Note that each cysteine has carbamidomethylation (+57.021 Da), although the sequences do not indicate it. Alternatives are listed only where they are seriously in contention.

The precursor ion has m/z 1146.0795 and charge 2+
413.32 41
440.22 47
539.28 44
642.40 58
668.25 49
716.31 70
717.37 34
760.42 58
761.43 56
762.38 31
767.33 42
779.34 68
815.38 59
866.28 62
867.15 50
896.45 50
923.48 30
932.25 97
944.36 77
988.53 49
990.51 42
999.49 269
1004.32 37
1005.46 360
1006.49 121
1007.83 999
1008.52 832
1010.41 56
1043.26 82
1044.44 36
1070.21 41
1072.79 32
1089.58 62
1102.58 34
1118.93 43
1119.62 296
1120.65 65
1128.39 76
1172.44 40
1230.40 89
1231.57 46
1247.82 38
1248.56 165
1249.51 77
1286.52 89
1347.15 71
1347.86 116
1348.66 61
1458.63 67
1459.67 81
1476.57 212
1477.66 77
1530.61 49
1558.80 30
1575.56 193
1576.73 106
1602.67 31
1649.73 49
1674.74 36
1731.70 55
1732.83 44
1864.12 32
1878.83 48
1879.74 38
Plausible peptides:
- LYPWGVVEVENPEHNDFLK[Label:13C(6)], probability 99%
Mods: a heavy SILAC label on K19
Precursor mass error: +3.4 ppm
Matched intensity: 68%
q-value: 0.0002
Protein's organism: Mus musculus
Order not shown by the fragments: P3-W4, P12-E13, N15-D16, F17-K19
Assigned peaks:
413.32 41 y3
440.22 47 ?
539.28 44 ?
642.40 58 y5
668.25 49 ?
716.31 70 b6
717.37 34 b6 isotope
760.42 58 ?
761.43 56 ?
762.38 31 ?
767.33 42 ?
779.34 68 y6
815.38 59 b7
866.28 62 ?
867.15 50 ?
896.45 50 ?
923.48 30 ?
932.25 97 ?
944.36 77 b8
988.53 49 y8-NH3
990.51 42 ?
999.49 269 y17-H2O²⁺ or y17-NH3²⁺
1004.32 37 ?
1005.46 360 y8
1006.49 121 y8 isotope
1007.83 999 y17²⁺
1008.52 832 ?
1010.41 56 ?
1043.26 82 b9
1044.44 36 b9 isotope
1070.21 41 ?
1072.79 32 ?
1089.58 62 y18²⁺
1102.58 34 y9-NH3
1118.93 43 ?
1119.62 296 y9
1120.65 65 y9 isotope
1128.39 76 ?
1172.44 40 b10
1230.40 89 y10-H2O
1231.57 46 ?
1247.82 38 ?
1248.56 165 y10
1249.51 77 y10 isotope
1286.52 89 b11
1347.15 71 ?
1347.86 116 y11
1348.66 61 ?
1458.63 67 y12-H2O
1459.67 81 y12-NH3
1476.57 212 y12
1477.66 77 y12 isotope
1530.61 49 ?
1558.80 30 y13-NH3
1575.56 193 y13
1576.73 106 y13 isotope
1602.67 31 ?
1649.73 49 b14
1674.74 36 y14
1731.70 55 y15
1732.83 44 y15 isotope
1864.12 32 ?
1878.83 48 b16
1879.74 38 b16 isotope

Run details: Source organism: Mus musculus. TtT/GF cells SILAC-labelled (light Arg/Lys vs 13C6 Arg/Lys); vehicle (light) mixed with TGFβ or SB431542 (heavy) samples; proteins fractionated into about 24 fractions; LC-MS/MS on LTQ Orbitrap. The sample: strain: TtT/GF; material: cultured cells; silac mix: vehicle (light) and SB431542 TGFβ receptor I inhibitor (heavy); fraction: fraction 4. The digestion used trypsin. The mass spectrometer was LTQ Orbitrap. Fragment m/z values are accurate only to about 0.5.